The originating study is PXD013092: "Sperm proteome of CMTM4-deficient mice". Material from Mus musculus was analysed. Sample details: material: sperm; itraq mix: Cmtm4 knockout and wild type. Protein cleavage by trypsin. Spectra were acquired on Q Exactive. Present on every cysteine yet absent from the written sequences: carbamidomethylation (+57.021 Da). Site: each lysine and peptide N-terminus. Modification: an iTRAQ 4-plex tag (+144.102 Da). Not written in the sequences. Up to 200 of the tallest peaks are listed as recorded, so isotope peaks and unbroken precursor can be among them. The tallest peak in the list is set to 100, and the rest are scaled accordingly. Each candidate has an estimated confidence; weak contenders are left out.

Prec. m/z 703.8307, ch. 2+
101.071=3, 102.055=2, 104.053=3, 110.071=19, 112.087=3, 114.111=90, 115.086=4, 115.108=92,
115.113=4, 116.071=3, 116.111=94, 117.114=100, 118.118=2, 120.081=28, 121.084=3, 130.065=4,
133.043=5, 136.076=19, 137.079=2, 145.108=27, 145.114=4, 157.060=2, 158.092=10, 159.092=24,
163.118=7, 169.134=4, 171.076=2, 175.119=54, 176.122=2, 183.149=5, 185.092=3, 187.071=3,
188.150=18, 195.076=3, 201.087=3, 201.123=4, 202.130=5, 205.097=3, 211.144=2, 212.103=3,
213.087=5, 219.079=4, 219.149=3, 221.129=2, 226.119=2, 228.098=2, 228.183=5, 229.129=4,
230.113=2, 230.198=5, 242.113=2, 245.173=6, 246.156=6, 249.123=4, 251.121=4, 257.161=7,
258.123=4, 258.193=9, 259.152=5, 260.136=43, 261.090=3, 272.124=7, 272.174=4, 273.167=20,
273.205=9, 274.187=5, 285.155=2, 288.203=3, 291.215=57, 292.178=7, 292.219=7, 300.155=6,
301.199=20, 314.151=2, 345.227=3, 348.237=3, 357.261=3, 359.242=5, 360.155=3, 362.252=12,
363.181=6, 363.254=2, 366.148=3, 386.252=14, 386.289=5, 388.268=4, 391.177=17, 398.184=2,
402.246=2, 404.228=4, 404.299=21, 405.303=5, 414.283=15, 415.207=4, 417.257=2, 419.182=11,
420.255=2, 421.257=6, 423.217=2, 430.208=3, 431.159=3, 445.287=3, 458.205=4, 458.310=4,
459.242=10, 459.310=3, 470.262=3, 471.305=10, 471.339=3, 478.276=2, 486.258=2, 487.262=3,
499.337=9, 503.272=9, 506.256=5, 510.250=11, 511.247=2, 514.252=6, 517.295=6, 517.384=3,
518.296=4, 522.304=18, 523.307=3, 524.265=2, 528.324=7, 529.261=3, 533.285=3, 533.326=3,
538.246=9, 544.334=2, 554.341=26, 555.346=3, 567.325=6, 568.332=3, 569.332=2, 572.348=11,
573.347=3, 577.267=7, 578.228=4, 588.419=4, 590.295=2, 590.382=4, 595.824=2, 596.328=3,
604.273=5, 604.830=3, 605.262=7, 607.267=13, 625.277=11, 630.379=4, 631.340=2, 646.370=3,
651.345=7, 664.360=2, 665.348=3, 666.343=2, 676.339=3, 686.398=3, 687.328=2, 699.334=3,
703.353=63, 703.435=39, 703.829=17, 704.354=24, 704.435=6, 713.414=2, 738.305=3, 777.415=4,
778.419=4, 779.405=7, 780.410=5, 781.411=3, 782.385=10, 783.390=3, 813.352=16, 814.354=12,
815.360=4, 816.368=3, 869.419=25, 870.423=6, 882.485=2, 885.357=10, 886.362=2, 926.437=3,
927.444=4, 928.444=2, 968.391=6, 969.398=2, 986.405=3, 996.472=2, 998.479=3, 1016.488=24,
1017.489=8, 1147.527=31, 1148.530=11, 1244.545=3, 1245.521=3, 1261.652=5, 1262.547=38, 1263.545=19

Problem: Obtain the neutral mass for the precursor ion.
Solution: It comes to 1405.647 Da, via (m/z − 1.00728) × 2.

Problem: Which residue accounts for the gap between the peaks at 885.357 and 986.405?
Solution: Observed 101.048, residue mass 101.048, matched to threonine (T).

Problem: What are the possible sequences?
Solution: DMFSMETFVR
Estimated confidence: high, 99%

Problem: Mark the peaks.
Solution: imm E = 102.055, imm M = 104.053, imm R-NH3 = 112.087, reporter = 114.111, reporter = 115.108, reporter = 115.113, reporter = 116.111, reporter = 117.114, reporter iso1 = 118.118, imm F = 120.081, imm F iso1 = 121.084, whole tag = 145.108, y1-NH3 = 158.092, y1 = 175.119, y1 iso1 = 176.122, y2-NH3 = 257.161, b1 = 260.136, y2 = 274.187, a2 = 363.181, int. MFS = 366.148, b2 = 391.177, y3-NH3 = 404.228, y3 = 421.257, a3 = 510.250, y4 = 522.304, y4 iso1 = 523.307, b3 = 538.246, b4-H2O = 607.267, b4 = 625.277, y5 = 651.345, p^2 = 703.829, b5-H2O = 738.305, y6 = 782.385, y6 iso1 = 783.390, y7 = 869.419, y7 iso1 = 870.423, b6 = 885.357, b6 iso1 = 886.362, b7-H2O = 968.391, b7-H2O iso1 = 969.398, b7 = 986.405, y8-H2O = 998.479, y8 = 1016.488, y8 iso1 = 1017.489, y9 = 1147.527, y9 iso1 = 1148.530

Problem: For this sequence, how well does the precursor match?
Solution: Calc. m/z 703.8319, error -1.7 ppm.

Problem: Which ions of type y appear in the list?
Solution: y1, y2, y3, y4, y5, y6, y7, y8 and y9.

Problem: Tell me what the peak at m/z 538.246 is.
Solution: Peak at m/z 538.246, assigned b3: the first 3 residues (DMF), charge 1+.

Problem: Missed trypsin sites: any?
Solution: Count: 0.